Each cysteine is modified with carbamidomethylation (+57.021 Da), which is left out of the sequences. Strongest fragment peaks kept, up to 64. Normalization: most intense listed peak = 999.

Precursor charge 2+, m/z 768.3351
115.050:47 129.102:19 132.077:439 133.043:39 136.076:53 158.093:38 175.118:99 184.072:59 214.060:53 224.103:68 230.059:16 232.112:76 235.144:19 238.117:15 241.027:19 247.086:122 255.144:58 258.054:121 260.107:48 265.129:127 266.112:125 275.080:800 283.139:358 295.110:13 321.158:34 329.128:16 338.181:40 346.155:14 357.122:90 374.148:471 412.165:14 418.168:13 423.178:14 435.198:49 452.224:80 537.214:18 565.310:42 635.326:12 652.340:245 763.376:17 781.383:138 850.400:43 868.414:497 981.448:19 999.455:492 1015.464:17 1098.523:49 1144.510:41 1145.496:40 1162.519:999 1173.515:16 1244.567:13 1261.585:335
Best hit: NCVYMSESLNYR - confident
Mods: only the fixed ones; Precursor error: +0.8 ppm; Matched intensity: 77%; Residues the ladder does not order: N1-C2
Annotated peaks: 175.118 y1, 338.181 y2, 452.224 y3, 565.310 y4, 652.340 y5, 781.383 y6, 868.414 y7, 999.455 y8, 1162.519 y9, 1261.585 y10, 275.080 b2, 374.148 b3, 537.214 b4, 158.093 y1-NH3, 321.158 y2-NH3, 435.198 y3-NH3, 763.376 y6-H2O, 850.400 y7-H2O, 981.448 y8-H2O, 1144.510 y9-H2O, 1145.496 y9-NH3, 1244.567 y10-NH3, 258.054 b2-NH3, 357.122 b3-NH3, 247.086 a2, 346.155 a3, 232.112 internal-CV-CO, 260.107 internal-CV, 295.110 internal-YM, 133.043 immonium C(cam), 136.076 immonium Y

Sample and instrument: Sample: Dreissena polymorpha. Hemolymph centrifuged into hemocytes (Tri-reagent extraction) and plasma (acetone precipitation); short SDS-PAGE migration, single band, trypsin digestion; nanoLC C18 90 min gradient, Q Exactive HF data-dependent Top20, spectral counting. Protein cleavage by trypsin. Run on Q Exactive HF.